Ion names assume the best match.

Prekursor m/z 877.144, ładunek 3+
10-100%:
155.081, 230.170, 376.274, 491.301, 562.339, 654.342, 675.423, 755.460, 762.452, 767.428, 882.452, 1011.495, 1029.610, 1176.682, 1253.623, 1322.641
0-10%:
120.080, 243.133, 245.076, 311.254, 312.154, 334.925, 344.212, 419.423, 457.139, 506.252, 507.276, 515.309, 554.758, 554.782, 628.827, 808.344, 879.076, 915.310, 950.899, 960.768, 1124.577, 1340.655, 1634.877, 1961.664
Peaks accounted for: {"y1+": 376.274, "y2+": 491.301, "y3+": 562.339, "y4+": 675.423, "y5+": 762.452, "y8+": 1029.610, "y8++": 515.309, "y9+": 1176.682, "b1+": 344.212, "b2+": 507.276, "b3+": 654.342, "b4+": 767.428, "b5+": 882.452, "b6+": 1011.495, "b7+": 1124.577, "b8+": 1253.623, "b9+": 1340.655, "b9-H2O+": 1322.641, "internal-PG": 155.081, "internal-EI": 243.133, "internal-DE": 245.076, "imm(F)": 120.080, "cleaved tag": 230.170}
Proposed sequence: (tmt)-NYFIDEIESIFPGLSLADK(tmt) (prob. 99%)
Modifications: a TMT 6/10/11-plex tag on the N-terminus and a TMT 6/10/11-plex tag on K19 | Molecular formula: C117[13C]8H191N23[15N]2O36 | Monoisotopic mass: 2628.4093 Da | Backbone bonds with an ion: 16 of 18 | From protein: MICOS complex subunit Mic60 (Mitofilin, P91928) | Location: 361-379 | Species: Drosophila melanogaster | Precursor neutral mass: 2628.410 Da

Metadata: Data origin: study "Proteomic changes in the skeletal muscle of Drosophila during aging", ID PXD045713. The sample derives from Drosophila melanogaster. Recorded for this sample: run type: fraction series; strain: w1118; material: thorax (skeletal muscle), male; mixed conditions: age 1 week and 8 weeks; fraction: 2. The enzyme used for digestion was trypsin. Instrument used: Orbitrap Fusion. Fragmentation used: HCD.